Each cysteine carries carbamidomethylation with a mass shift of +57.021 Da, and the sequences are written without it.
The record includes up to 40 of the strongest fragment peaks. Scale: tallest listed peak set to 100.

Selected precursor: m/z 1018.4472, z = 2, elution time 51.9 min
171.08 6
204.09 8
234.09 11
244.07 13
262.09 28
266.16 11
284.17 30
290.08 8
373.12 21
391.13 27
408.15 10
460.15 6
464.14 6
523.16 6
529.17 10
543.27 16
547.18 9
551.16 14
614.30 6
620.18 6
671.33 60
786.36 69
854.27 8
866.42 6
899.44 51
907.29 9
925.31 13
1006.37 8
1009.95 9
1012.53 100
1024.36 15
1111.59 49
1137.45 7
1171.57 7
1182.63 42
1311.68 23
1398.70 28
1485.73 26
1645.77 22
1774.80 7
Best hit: CTECSSEAVLIDGACVHK
ID confidence: 99%
Modified residues: only the fixed ones; Molecular formula: C81H134N24O31S3; Intensity explained: 90%; Bond coverage: 14 of 17; Protein: Neurogenic locus notch homolog protein (GL50803_0016322, A8BIQ0); Location: 145-162; Observed mass: 2034.880 Da; Order not shown by the fragments: C1-T2, C15-V16, H17-K18
Identified fragments:
171.08 6 ?
204.09 8 ?
234.09 11 a2+
244.07 13 b2-H2O+
262.09 28 b2+
266.16 11 y2-H2O+
284.17 30 y2+
290.08 8 ?
373.12 21 b3-H2O+
391.13 27 b3+
408.15 10 ?
460.15 6 ?
464.14 6 int(ECSS)
523.16 6 a4+
529.17 10 ?
543.27 16 y4+
547.18 9 ?
551.16 14 b4+
614.30 6 y5+
620.18 6 b5-H2O+
671.33 60 y6+
786.36 69 y7+
854.27 8 b7+
866.42 6 ?
899.44 51 y8+
907.29 9 b8-H2O+
925.31 13 b8+
1006.37 8 b9-H2O+
1009.95 9 ?
1012.53 100 y9+
1024.36 15 b9+
1111.59 49 y10+
1137.45 7 b10+
1171.57 7 ?
1182.63 42 y11+
1311.68 23 y12+
1398.70 28 y13+
1485.73 26 y14+
1645.77 22 y15+
1774.80 7 y16+

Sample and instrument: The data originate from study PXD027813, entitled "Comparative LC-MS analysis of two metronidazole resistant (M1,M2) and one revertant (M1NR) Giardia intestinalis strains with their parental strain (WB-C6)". Source organism: Giardia lamblia ATCC 50803. The sample: material: trophozoite cells; medium: TYI-S-33; strain: WB-C6; genotype: parental, metronidazole sensitive. The digestion used trypsin. The instrument in this experiment was Q Exactive Plus; ions were fragmented by HCD.